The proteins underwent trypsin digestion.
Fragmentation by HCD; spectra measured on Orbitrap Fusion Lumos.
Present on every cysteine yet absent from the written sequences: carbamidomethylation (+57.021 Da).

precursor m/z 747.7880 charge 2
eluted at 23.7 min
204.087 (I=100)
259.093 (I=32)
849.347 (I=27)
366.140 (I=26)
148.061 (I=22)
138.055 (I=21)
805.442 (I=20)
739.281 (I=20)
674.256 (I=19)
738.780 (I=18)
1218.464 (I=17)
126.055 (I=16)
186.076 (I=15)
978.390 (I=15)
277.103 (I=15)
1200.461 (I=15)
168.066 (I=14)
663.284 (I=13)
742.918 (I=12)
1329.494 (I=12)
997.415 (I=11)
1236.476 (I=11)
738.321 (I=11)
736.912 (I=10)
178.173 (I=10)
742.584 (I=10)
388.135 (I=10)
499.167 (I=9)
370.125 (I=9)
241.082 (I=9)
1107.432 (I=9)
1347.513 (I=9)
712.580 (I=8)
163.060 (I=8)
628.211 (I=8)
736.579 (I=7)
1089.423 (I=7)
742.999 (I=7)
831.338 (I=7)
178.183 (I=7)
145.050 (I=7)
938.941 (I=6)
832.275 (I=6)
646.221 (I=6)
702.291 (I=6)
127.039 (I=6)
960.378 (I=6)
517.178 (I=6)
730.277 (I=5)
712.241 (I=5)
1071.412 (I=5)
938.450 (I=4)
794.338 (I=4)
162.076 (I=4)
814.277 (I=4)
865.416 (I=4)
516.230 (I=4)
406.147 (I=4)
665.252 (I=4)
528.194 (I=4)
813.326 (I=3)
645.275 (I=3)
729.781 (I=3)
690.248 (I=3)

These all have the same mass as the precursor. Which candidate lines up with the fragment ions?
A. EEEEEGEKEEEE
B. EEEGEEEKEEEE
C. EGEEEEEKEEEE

Answer: A (EEEEEGEKEEEE). Compare the matched b and y ions: 17 for A, 14 for B and 10 for C.

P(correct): 0.99
Annotated peaks: 148.061 [y1], 241.082 [b2-18], 259.093 [b2], 277.103 [y2], 370.125 [b3-18], 388.135 [b3], 406.147 [y3], 499.167 [b4-18], 516.230 [internal EKEE], 517.178 [b4], 628.211 [b5-18], 645.275 [y5-18], 646.221 [b5], 663.284 [y5], 665.252 [b11-18^2], 674.256 [b11^2], 738.780 [parent-18^2], 739.281 [parent-18^2+i], 814.277 [b7-18], 831.338 [y7-18], 849.347 [y7], 960.378 [b8], 978.390 [y8], 1071.412 [b9-18], 1089.423 [b9], 1107.432 [y9], 1200.461 [b10-18], 1218.464 [b10], 1236.476 [y10], 1329.494 [b11-18], 1347.513 [b11]